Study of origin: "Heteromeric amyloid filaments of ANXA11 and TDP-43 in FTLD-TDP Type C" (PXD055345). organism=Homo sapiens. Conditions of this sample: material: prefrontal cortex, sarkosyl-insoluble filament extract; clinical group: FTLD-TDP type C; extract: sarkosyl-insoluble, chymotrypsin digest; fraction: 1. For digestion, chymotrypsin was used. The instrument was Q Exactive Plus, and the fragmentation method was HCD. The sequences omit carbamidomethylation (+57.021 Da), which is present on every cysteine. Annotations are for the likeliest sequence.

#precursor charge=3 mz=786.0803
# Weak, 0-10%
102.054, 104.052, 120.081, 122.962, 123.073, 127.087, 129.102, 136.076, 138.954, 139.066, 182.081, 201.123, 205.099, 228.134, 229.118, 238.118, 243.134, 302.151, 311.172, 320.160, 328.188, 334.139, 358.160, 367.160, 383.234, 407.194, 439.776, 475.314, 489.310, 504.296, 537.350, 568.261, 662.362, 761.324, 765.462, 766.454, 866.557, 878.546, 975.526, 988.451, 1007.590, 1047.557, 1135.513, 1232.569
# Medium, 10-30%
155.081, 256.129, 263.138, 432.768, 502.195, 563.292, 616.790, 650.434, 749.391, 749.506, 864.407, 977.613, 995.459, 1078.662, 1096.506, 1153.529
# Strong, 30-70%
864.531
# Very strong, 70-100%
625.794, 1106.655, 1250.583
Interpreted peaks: 102.054 E immonium, 104.052 M immonium, 120.081 F immonium, 127.087 internal PG-28, 155.081 internal PG, 201.123 internal DL-28, 229.118 internal DL, 238.118 internal PGT-18, 243.134 internal LE, 256.129 internal PGT, 263.138 y2, 302.151 y3-18, 320.160 y3, 328.188 internal LVD, 358.160 internal DLE, 407.194 y4, 432.768 b8^2, 489.310 b9^2, 502.195 internal PGTMD, 537.350 b5, 563.292 y5, 568.261 y11-18^2, 616.790 y12-18^2, 625.794 y12^2, 650.434 b6, 662.362 y6, 749.391 y7, 749.506 b7, 864.531 b8, 975.526 b18^2, 977.613 b9, 995.459 y9, 1047.557 b20^2, 1078.662 a10, 1096.506 y10, 1106.655 b10, 1135.513 y11-18, 1153.529 y11, 1232.569 y12-18, 1250.583 y12
Interpretation: VPRAILVDLEPGTMDSVRSGPF (confidence 0.99)
Mods: none
Formula: C104H170N28O32S
Precursor mass error: -2.8 ppm
Intensity explained: 84%
Cleavages seen: 15 of 21
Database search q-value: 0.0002
Observed mass: 2355.219 Da
Residues the ladder does not order: V1-I5, M14-D15, P21-F22